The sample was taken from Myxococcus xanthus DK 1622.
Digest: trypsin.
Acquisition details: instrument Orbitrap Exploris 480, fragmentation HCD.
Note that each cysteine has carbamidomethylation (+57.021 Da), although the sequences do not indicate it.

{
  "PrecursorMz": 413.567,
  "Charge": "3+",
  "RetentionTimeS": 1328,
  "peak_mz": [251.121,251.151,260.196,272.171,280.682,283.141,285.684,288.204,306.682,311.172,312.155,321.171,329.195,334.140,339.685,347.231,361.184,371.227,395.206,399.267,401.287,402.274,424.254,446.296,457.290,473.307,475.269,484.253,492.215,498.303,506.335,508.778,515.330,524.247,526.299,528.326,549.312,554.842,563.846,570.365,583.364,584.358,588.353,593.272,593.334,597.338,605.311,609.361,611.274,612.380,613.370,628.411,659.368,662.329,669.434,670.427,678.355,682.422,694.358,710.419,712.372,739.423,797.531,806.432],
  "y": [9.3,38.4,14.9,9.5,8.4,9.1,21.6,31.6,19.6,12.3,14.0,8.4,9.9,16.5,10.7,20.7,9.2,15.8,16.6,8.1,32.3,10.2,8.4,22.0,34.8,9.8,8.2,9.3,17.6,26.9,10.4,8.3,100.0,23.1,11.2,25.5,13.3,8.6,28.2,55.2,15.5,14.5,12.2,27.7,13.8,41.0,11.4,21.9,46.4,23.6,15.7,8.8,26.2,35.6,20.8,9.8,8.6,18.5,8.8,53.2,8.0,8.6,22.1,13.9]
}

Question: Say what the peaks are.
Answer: y4 (515.330), b6 (611.274), b2 (251.151), y3 (401.287), y2 (288.204), b6-H2O (593.272), y4-NH3 (498.303), b5 (524.247), b4 (395.206), y5 (628.411)

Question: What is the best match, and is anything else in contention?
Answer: HLSGESLNLLR
ID confidence: 0.99
Alternatives: -
Likely also present: VGEFFMAPGRK/3 at m/z 413.55, with y4 (457.290), y5 (528.326), y6 (659.368), y7 (806.432)